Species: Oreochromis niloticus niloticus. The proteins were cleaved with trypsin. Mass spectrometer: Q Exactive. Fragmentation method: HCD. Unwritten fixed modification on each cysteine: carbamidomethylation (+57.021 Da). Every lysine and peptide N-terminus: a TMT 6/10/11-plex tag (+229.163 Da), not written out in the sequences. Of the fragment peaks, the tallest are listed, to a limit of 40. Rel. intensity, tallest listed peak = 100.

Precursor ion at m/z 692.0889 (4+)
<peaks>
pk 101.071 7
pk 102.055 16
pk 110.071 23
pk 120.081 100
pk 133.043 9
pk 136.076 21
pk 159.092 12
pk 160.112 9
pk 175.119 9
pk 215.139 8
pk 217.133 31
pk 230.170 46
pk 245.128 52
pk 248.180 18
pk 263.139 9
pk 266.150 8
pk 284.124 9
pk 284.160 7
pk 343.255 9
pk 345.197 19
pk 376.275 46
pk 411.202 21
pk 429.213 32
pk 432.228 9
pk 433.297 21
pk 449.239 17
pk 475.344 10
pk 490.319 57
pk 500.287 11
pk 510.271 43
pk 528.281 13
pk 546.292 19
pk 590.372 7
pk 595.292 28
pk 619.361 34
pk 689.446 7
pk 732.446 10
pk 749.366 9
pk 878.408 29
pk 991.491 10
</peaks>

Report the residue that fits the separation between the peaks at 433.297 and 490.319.
Peak-to-peak difference 57.022; matches glycine (G), residue mass 57.021.

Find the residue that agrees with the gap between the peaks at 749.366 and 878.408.
The interval measures 129.042 and matches glutamate (E), residue mass 129.043.

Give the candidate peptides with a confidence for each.
N(+0.98)SYPGEITNNMFCAGFLEGGK - 99%

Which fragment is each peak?
120.081	F immonium
490.319	y3
376.275	y1
230.170	tag ion
619.361	y4
878.408	b6
595.292	b3
136.076	Y immonium
433.297	y2
345.197	b1
102.055	E immonium
991.491	b7
732.446	y5
432.228	b2
749.366	b5
284.124	internal-PGE
133.043	C(cam) immonium
215.139	internal-IT

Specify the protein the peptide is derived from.
trypsin (prss1, I3KHT2), residues 173 to 193 (other genes whose proteins hold it: 1).

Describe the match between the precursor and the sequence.
theoretical_mz=692.0883; error=+0.8 ppm.